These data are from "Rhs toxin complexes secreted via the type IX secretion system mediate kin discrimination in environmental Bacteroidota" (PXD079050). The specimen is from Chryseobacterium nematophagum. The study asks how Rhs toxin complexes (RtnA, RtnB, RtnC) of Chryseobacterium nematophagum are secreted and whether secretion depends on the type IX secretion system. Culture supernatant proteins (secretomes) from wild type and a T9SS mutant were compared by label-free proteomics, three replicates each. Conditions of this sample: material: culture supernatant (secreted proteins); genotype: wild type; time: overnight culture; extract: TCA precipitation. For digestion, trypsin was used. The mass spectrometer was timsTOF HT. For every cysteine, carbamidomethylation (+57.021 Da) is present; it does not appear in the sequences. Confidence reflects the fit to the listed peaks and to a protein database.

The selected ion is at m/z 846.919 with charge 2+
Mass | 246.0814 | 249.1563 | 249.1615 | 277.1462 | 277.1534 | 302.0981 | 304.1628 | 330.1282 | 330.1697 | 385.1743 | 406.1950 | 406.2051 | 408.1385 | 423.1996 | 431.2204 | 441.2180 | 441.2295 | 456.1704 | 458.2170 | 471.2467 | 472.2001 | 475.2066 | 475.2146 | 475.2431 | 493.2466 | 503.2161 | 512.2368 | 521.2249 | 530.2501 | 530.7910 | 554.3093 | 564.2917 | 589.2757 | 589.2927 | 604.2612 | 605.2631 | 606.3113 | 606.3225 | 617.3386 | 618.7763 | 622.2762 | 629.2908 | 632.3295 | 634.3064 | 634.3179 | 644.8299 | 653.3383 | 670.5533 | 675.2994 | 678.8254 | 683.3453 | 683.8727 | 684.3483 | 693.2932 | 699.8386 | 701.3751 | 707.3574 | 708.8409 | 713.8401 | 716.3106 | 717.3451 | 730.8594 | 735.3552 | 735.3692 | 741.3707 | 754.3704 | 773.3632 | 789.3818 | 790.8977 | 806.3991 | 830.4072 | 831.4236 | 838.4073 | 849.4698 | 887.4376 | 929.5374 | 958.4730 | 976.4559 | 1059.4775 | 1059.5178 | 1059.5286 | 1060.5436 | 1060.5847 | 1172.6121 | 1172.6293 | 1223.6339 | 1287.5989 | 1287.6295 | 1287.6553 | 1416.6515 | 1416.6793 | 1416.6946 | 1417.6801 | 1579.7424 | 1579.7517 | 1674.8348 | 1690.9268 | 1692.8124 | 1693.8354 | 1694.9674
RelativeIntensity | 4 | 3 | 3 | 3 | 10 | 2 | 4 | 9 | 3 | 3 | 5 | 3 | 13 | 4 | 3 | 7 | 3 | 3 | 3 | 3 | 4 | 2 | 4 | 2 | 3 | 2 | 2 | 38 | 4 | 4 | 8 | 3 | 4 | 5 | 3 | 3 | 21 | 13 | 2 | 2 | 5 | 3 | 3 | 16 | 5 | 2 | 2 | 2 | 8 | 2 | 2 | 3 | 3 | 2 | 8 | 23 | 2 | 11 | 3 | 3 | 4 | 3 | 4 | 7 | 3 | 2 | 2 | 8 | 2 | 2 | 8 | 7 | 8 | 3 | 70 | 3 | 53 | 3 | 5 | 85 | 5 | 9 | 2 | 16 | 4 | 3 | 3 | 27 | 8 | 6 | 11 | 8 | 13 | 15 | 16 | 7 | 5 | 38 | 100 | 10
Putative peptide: LYEDITAGEFLHER - very high
Modified residues: none | Chemical formula: C76H113N19O25 | Cleavages seen: 12 of 13 | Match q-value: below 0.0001 | Measured neutral mass: 1691.823 Da | Residues the ladder does not order: E13-R14
Peak labels: 249.1615 a2 | 277.1534 b2 | 304.1628 y2 | 406.1950 b3 | 408.1385 int(YED) | 441.2180 y3 | 503.2161 b4-H2O | 521.2249 b4 | 554.3093 y4 | 606.3113 a5 | 634.3064 b5 | 684.3483 y5-NH3 | 699.8386 y12-H2O²⁺ | 701.3751 y5 | 707.3574 a6 | 708.8409 y12²⁺ | 717.3451 b6-H2O | 735.3552 b6 | 806.3991 b7 | 830.4072 y6 | 838.4073 parent-NH3²⁺ | 887.4376 y7 | 958.4730 y8 | 1059.5178 y9 | 1172.6121 y10 | 1287.6295 y11 | 1416.6793 y12 | 1417.6801 y12+i | 1579.7424 y13 | 1692.8124 parent